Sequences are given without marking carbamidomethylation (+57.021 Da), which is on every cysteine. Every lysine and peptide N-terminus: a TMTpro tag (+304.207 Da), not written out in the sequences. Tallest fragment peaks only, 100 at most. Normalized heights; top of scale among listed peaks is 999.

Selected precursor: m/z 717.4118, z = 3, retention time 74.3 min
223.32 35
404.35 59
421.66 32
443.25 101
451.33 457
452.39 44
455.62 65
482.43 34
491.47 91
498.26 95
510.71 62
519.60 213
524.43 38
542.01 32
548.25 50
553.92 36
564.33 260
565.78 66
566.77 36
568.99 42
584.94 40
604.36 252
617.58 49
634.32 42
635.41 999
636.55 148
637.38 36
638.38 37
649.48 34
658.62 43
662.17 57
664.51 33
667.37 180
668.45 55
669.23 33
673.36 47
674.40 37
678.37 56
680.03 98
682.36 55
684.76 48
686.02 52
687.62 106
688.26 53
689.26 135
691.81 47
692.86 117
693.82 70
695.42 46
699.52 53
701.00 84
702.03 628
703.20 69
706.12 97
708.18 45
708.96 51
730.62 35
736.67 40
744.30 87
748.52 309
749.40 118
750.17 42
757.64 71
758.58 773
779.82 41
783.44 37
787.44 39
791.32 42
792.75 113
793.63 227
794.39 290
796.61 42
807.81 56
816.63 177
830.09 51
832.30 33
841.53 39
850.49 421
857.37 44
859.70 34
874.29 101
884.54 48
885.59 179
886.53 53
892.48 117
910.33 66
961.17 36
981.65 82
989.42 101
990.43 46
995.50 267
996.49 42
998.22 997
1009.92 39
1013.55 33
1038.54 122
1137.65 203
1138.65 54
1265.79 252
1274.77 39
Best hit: VDYNGGAGVQHIALK
Match confidence: 99%
Alternatives: none in contention
Modifications: only the fixed ones; Precursor error: -0.2 ppm; Bonds covered: 12 of 14; Protein match: 4-hydroxyphenylpyruvate dioxygenase (Hpd, P49429); Organism: Mus musculus; Precursor neutral mass: 2149.214 Da; Order not shown by the fragments: N4-G5, G6-A7
Assigned peaks: y3 = 635.41; b12^2+ = 758.58; b11^2+ = 702.03; y1 = 451.33; b14^2+ = 850.49; y4 = 748.52; b13^2+ = 794.39; y2 = 564.33; b10 = 1265.79; b8^2+ = 519.60; b9 = 1137.65; y5 = 885.59; y13^2+ = 816.63; y3 isotope = 636.55; b8 = 1038.54; y4 isotope = 749.40; b6-H2O = 892.48; b11-H2O^2+ = 692.86; y14^2+ = 874.29; y5^2+ = 443.25; b7^2+ = 491.47; b7 = 981.65; b1 = 404.35; b3 = 682.36; b9 isotope = 1138.65; y5 isotope = 886.53; y1 isotope = 452.39; y10^2+ = 649.48

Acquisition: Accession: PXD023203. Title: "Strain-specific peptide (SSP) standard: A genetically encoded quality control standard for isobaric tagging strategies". Taxon: Mus musculus. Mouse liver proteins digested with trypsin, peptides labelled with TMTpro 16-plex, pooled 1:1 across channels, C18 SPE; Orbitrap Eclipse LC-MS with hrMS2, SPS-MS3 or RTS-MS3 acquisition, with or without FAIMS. The sample: material: liver; mixed channels: liver from 8 mouse strains (129S1/SvImJ, A/J, C57BL/6J, CAST/EiJ, NOD/ShiLtJ, NZO/HlLtJ, PWK/PhJ, WSB/EiJ). The proteins underwent trypsin digestion. Which instrument and fragmentation? Orbitrap Eclipse and CID. Fragment masses are of low resolution, good to about 0.5 m/z.